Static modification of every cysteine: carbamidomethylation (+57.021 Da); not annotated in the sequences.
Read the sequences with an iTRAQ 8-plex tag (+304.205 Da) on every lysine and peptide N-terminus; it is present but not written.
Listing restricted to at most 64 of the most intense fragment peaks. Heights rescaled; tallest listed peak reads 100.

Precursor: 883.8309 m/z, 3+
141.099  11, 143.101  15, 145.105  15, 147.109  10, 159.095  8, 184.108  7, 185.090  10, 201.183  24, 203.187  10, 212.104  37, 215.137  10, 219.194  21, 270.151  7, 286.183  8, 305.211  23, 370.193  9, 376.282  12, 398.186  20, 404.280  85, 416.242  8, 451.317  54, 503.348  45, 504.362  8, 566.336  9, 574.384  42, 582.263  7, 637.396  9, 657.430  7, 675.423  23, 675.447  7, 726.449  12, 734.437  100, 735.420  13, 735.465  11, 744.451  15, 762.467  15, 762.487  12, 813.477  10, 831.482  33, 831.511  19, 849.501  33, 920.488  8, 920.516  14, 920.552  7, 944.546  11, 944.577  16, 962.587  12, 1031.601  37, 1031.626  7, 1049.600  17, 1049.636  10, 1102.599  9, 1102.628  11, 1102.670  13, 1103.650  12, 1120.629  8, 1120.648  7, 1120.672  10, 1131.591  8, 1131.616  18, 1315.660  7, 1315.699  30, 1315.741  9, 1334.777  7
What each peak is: 451.32 (y1); 566.34 (y2); 734.44 (y4); 920.52 (y5); 1131.62 (y7); 1315.70 (y9); 404.28 (b1); 503.35 (b2); 574.38 (b3); 675.42 (b4); 762.47 (b5); 849.50 (b6); 962.59 (b7); 1049.60 (b8); 1120.65 (b9); 1334.78 (b11); 657.43 (b4-H2O); 744.45 (b5-H2O); 831.48 (b6-H2O); 944.58 (b7-H2O); 1031.60 (b8-H2O); 1102.63 (b9-H2O); 376.28 (a1); 184.11 (PN-CO internal); 185.09 (PS internal); 212.10 (PN internal); 215.14 (IT internal); 582.26 (PSPNW internal); 305.21 (intact tag)
Best match: VVATSSISAITPSPNWPADK (prob. 99%)
Formula: C105[13C]14H193N29[15N]2O36
Precursor mass error: +2.8 ppm
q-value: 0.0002
From protein: NAD-dependent epimerase/dehydratase domain-containing protein (Ahy_A01g004331, A0A445EVS5)
Location: 120-139
Species: Arachis hypogaea
Precursor neutral mass: 2648.471 Da

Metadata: Sampled organism(s): Arachis hypogaea. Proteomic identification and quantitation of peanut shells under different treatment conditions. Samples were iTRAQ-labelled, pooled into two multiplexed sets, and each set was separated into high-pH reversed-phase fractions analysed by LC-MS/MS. Experimental condition: run type: fraction series; material: shell; extract: high-pH reversed-phase peptide fraction; itraq channels: mixed treatment conditions. Protease: trypsin. Acquisition was done on TripleTOF 5600.